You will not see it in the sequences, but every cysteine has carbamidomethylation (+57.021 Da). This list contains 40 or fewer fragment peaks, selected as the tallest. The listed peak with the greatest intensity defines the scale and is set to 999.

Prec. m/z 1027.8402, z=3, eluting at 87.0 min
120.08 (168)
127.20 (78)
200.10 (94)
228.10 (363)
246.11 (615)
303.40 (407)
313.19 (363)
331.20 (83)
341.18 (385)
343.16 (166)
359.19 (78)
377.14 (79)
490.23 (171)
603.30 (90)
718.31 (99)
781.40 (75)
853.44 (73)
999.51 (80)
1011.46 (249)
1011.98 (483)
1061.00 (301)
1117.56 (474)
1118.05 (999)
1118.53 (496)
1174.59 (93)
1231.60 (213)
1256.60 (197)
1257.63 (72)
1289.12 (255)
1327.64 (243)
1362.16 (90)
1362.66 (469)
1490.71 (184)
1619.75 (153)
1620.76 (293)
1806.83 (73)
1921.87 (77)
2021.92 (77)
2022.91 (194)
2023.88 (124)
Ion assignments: 120.08 (Imm-F); 228.10 (b3-H2O); 246.11 (b3); 331.20 (a4); 341.18 (b4-H2O); 343.16 (int(DNI)); 359.19 (b4); 377.14 (int(FDN)); 490.23 (int(IFDN)); 718.31 (b7-NH3); 781.40 (y6); 999.51 (y8); 1011.46 (y17++); 1061.00 (y18++); 1117.56 (y19++); 1256.60 (y10); 1327.64 (y11); 1362.16 (y23++); 1490.71 (y12); 1619.75 (y13); 1620.76 (y13 13C); 2021.92 (y17)
Best hit: SGTIFDNILVTDSVEYAEQFAKETFEK
Est. probability: 90%
Other candidates: n/a
PTMs: none
Precursor error: +3.9 ppm
Matched intensity: 50%
Bond coverage: 11 of 26
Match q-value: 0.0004
Protein match: Calreticulin (CALR, A0A2B4SGP5)
Location: 195-221
Species: Stylophora pistillata

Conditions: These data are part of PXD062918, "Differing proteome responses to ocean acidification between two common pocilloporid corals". Sample from Stylophora pistillata. The sample: material: whole body tissue; treatment: seawater pCO2 ~480 ppm (control); time: 62 days; medium: seawater at 28 C; method: Q Exactive HF, label-free. Protein digestion was performed with trypsin. Fragmented by HCD.